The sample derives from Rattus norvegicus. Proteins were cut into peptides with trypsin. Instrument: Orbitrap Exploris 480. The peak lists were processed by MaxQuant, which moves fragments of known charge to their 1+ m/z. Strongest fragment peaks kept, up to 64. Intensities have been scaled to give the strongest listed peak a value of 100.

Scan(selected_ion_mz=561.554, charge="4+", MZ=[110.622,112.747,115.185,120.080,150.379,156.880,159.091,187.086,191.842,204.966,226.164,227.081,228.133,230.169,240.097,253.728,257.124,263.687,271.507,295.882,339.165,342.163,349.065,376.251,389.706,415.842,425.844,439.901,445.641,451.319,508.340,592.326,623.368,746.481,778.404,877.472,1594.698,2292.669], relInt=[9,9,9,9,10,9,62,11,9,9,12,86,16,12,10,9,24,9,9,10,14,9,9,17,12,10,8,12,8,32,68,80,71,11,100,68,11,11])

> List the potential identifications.
(+304.21)-ASEWVQQVSGLMDGK(+304.21)
Confidence in the match: 0.99

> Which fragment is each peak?
778.404 is b4, 592.326 is b3, 623.368 is y3, 877.472 is b5, 508.340 is y2, 159.091 is Imm-W, 451.319 is y1, 257.124 is int(QQ), 376.251 is b1, 228.133 is int(VQ), 226.164 is y1++

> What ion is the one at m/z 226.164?
Ion: y1++. m/z: 226.164. Corresponds to the last residue (K), charge 2+.

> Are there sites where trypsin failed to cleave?
No.

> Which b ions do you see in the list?
b1, b3, b4 and b5.